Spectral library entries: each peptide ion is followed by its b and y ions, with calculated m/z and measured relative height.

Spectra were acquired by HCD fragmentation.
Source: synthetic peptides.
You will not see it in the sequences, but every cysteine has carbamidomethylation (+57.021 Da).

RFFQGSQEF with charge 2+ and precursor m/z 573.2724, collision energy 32
BEGIN PEAKS
m/z 166.086 relInt 100 ann y1
m/z 290.156 relInt 11 ann b4(2+)
m/z 295.129 relInt 7 ann y2
m/z 304.177 relInt 11 ann b2
m/z 318.666 relInt 11 ann b5(2+)
m/z 362.182 relInt 7 ann b6(2+)
m/z 423.187 relInt 3 ann y3
m/z 426.212 relInt 1 ann b7(2+)
m/z 451.245 relInt 30 ann b3
m/z 490.733 relInt 11 ann b8(2+)
m/z 579.304 relInt 60 ann b4
m/z 636.325 relInt 45 ann b5
m/z 723.357 relInt 56 ann b6
m/z 851.416 relInt 88 ann b7
m/z 980.458 relInt 60 ann b8
END PEAKS

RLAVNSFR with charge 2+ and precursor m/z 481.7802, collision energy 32
BEGIN PEAKS
m/z 175.119 relInt 100 ann y1
m/z 270.192 relInt 4 ann b2
m/z 277.674 relInt 2 ann b5(2+)
m/z 321.190 relInt 5 ann b6(2+)
m/z 322.187 relInt 6 ann y2
m/z 341.230 relInt 10 ann b3
m/z 403.730 relInt 2 ann y7(2+)
m/z 409.219 relInt 6 ann y3
m/z 440.298 relInt 20 ann b4
m/z 523.262 relInt 13 ann y4
m/z 554.341 relInt 32 ann b5
m/z 622.331 relInt 15 ann y5
m/z 641.373 relInt 50 ann b6
m/z 693.368 relInt 56 ann y6
m/z 788.441 relInt 36 ann b7
m/z 806.452 relInt 66 ann y7
END PEAKS

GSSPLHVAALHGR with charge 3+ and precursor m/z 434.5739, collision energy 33
BEGIN PEAKS
m/z 145.061 relInt 18 ann b2
m/z 175.119 relInt 16 ann y1
m/z 185.103 relInt 20 ann y3(2+)
m/z 232.140 relInt 22 ann y2
m/z 241.645 relInt 8 ann y4(2+)
m/z 277.164 relInt 4 ann y5(2+)
m/z 312.682 relInt 8 ann y6(2+)
m/z 362.217 relInt 10 ann y7(2+)
m/z 369.199 relInt 51 ann y3
m/z 430.746 relInt 100 ann y8(2+)
m/z 482.283 relInt 19 ann y4
m/z 487.288 relInt 23 ann y9(2+)
m/z 535.815 relInt 42 ann y10(2+)
m/z 553.320 relInt 32 ann y5
m/z 579.331 relInt 25 ann y11(2+)
m/z 624.358 relInt 100 ann y6
m/z 678.357 relInt 2 ann b7
m/z 723.426 relInt 65 ann y7
m/z 820.431 relInt 4 ann b9
m/z 860.485 relInt 22 ann y8
m/z 973.569 relInt 5 ann y9
END PEAKS

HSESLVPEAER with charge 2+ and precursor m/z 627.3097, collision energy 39
BEGIN PEAKS
m/z 175.119 relInt 50 ann y1
m/z 225.098 relInt 83 ann b2
m/z 301.151 relInt 1 ann y5(2+)
m/z 304.162 relInt 4 ann y2
m/z 354.141 relInt 10 ann b3
m/z 375.199 relInt 36 ann y3
m/z 441.173 relInt 9 ann b4
m/z 504.241 relInt 3 ann y4
m/z 554.257 relInt 10 ann b5
m/z 601.294 relInt 87 ann y5
m/z 653.325 relInt 9 ann b6
m/z 700.362 relInt 30 ann y6
m/z 813.446 relInt 17 ann y7
m/z 879.421 relInt 1 ann b8
m/z 900.479 relInt 51 ann y8
m/z 1029.521 relInt 56 ann y9
m/z 1116.553 relInt 100 ann y10
END PEAKS

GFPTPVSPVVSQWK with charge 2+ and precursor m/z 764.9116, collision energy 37
BEGIN PEAKS
m/z 147.113 relInt 9 ann y1
m/z 205.097 relInt 11 ann b2
m/z 302.150 relInt 10 ann b3
m/z 333.192 relInt 30 ann y2
m/z 403.198 relInt 4 ann b4
m/z 422.240 relInt 12 ann y7(2+)
m/z 461.251 relInt 11 ann y3
m/z 465.756 relInt 5 ann y8(2+)
m/z 548.283 relInt 62 ann y4
m/z 563.816 relInt 13 ann y10(2+)
m/z 599.319 relInt 1 ann b6
m/z 614.340 relInt 1 ann y11(2+)
m/z 647.351 relInt 42 ann y5
m/z 746.420 relInt 10 ann y6
m/z 843.472 relInt 97 ann y7
m/z 930.504 relInt 100 ann y8
m/z 1029.573 relInt 22 ann y9
m/z 1126.625 relInt 60 ann y10
m/z 1227.673 relInt 6 ann y11
m/z 1324.726 relInt 2 ann y12
END PEAKS

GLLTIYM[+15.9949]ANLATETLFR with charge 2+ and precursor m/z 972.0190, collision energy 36
BEGIN PEAKS
m/z 171.113 relInt 37 ann b2
m/z 175.119 relInt 31 ann y1
m/z 284.197 relInt 50 ann b3
m/z 322.187 relInt 15 ann y2
m/z 385.245 relInt 58 ann b4
m/z 435.271 relInt 13 ann y3
m/z 498.329 relInt 5 ann b5
m/z 536.319 relInt 45 ann y4
m/z 661.392 relInt 1 ann b6
m/z 665.362 relInt 21 ann y5
m/z 766.409 relInt 46 ann y6
m/z 837.446 relInt 82 ann y7
m/z 950.531 relInt 42 ann y8
m/z 1064.573 relInt 66 ann y9
m/z 1135.611 relInt 100 ann y10
m/z 1282.646 relInt 19 ann y11
m/z 1445.709 relInt 22 ann y12
m/z 1558.793 relInt 4 ann y13
END PEAKS

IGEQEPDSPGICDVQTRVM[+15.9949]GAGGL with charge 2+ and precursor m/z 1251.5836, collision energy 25
BEGIN PEAKS
m/z 300.155 relInt 5 ann b3
m/z 317.182 relInt 4 ann y4
m/z 374.203 relInt 5 ann y5
m/z 428.214 relInt 11 ann b4
m/z 521.239 relInt 23 ann y6
m/z 557.257 relInt 97 ann b5
m/z 620.307 relInt 11 ann y7
m/z 769.336 relInt 60 ann b7
m/z 776.408 relInt 16 ann y8
m/z 823.903 relInt 5 ann y16(2+)
m/z 856.368 relInt 59 ann b8
m/z 867.419 relInt 4 ann y17(2+)
m/z 877.456 relInt 24 ann y9
m/z 973.459 relInt 100 ann y19(2+)
m/z 1005.515 relInt 32 ann y10
m/z 1037.980 relInt 21 ann y20(2+)
m/z 1064.985 relInt 30 ann b19(2+)
m/z 1093.496 relInt 15 ann b20(2+)
m/z 1102.010 relInt 10 ann y21(2+)
m/z 1104.583 relInt 22 ann y11
m/z 1123.527 relInt 26 ann b11
m/z 1129.015 relInt 35 ann b21(2+)
m/z 1157.526 relInt 13 ann b22(2+)
m/z 1166.531 relInt 6 ann y22(2+)
m/z 1186.036 relInt 16 ann b23(2+)
m/z 1195.042 relInt 7 ann y23(2+)
m/z 1219.610 relInt 82 ann y12
m/z 1379.641 relInt 28 ann y13
m/z 1398.584 relInt 11 ann b13
m/z 1497.653 relInt 10 ann b14
m/z 1646.799 relInt 35 ann y16
m/z 1733.831 relInt 5 ann y17
m/z 1945.911 relInt 11 ann y19
END PEAKS

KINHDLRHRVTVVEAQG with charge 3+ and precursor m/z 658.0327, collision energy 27
BEGIN PEAKS
m/z 204.098 relInt 15 ann y2
m/z 275.135 relInt 6 ann y3
m/z 608.315 relInt 39 ann b5
m/z 682.891 relInt 40 ann y12(2+)
m/z 735.426 relInt 4 ann b12(2+)
m/z 740.405 relInt 5 ann y13(2+)
m/z 784.960 relInt 19 ann b13(2+)
m/z 808.934 relInt 6 ann y14(2+)
m/z 849.482 relInt 58 ann b14(2+)
m/z 865.956 relInt 25 ann y15(2+)
m/z 885.000 relInt 100 ann b15(2+)
m/z 922.498 relInt 19 ann y16(2+)
END PEAKS

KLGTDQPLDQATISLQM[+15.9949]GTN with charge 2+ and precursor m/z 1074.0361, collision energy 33
BEGIN PEAKS
m/z 133.061 relInt 36 ann y1
m/z 234.108 relInt 32 ann y2
m/z 242.186 relInt 7 ann b2
m/z 291.130 relInt 21 ann y3
m/z 299.208 relInt 4 ann b3
m/z 400.255 relInt 7 ann b4
m/z 438.165 relInt 100 ann y4
m/z 515.282 relInt 41 ann b5
m/z 548.785 relInt 5 ann b10(2+)
m/z 566.224 relInt 68 ann y5
m/z 584.304 relInt 11 ann b11(2+)
m/z 634.828 relInt 18 ann b12(2+)
m/z 643.341 relInt 78 ann b6
m/z 679.308 relInt 18 ann y6
m/z 691.370 relInt 4 ann b13(2+)
m/z 734.886 relInt 13 ann b14(2+)
m/z 740.394 relInt 7 ann b7
m/z 766.340 relInt 23 ann y7
m/z 791.428 relInt 3 ann b15(2+)
m/z 853.478 relInt 31 ann b8
m/z 879.424 relInt 6 ann y8
m/z 928.975 relInt 3 ann b17(2+)
m/z 968.505 relInt 48 ann b9
m/z 980.472 relInt 5 ann y9
m/z 1051.509 relInt 3 ann y10
m/z 1096.563 relInt 19 ann b10
m/z 1167.600 relInt 30 ann b11
m/z 1268.648 relInt 19 ann b12
m/z 1381.732 relInt 27 ann b13
m/z 1468.764 relInt 5 ann b14
END PEAKS

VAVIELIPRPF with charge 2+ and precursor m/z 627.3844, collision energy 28
BEGIN PEAKS
m/z 166.086 relInt 5 ann y1
m/z 171.113 relInt 34 ann b2
m/z 263.139 relInt 6 ann y2
m/z 270.181 relInt 51 ann b3
m/z 383.265 relInt 11 ann b4
m/z 419.240 relInt 3 ann y3
m/z 436.255 relInt 1 ann y7(2+)
m/z 492.797 relInt 4 ann y8(2+)
m/z 512.308 relInt 19 ann b5
m/z 516.293 relInt 100 ann y4
m/z 542.332 relInt 1 ann y9(2+)
m/z 625.392 relInt 23 ann b6
m/z 629.377 relInt 40 ann y5
m/z 738.476 relInt 4 ann b7
m/z 742.461 relInt 44 ann y6
m/z 871.504 relInt 62 ann y7
m/z 984.588 relInt 39 ann y8
m/z 991.630 relInt 3 ann b9
m/z 1083.656 relInt 8 ann y9
m/z 1154.693 relInt 2 ann y10
END PEAKS